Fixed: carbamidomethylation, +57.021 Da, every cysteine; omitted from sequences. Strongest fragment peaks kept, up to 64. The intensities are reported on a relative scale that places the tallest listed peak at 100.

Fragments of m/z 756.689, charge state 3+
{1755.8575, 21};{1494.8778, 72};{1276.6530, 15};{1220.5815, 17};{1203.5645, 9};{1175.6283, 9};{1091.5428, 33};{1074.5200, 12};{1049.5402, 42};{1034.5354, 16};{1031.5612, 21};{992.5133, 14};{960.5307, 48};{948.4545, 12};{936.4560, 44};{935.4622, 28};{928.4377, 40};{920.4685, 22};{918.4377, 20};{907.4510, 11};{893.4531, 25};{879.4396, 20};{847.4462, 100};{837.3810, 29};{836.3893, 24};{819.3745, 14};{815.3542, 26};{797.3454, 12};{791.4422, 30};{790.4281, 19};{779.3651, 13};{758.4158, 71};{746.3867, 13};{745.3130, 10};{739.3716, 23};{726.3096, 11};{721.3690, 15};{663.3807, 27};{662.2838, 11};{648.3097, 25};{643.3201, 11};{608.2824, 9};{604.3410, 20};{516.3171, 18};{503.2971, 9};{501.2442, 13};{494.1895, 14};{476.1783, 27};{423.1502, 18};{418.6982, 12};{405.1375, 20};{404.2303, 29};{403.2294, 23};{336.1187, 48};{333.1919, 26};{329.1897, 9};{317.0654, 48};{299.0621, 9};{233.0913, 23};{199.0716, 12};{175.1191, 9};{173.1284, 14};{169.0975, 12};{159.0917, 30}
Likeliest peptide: no peptide assigned

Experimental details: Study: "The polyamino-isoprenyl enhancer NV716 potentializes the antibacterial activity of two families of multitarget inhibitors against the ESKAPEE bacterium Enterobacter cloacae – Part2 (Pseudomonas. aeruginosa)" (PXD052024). The material is from Pseudomonas aeruginosa BWHPSA046. The sample: strain: PAO1; material: total cell lysate; extract: streptavidin enrichment of desthiobiotin-clicked proteins. The protease here was trypsin. The experiment used Q Exactive Plus as its mass spectrometer. Multiply charged fragments may be listed at their singly charged m/z, since the data were charge-deconvoluted.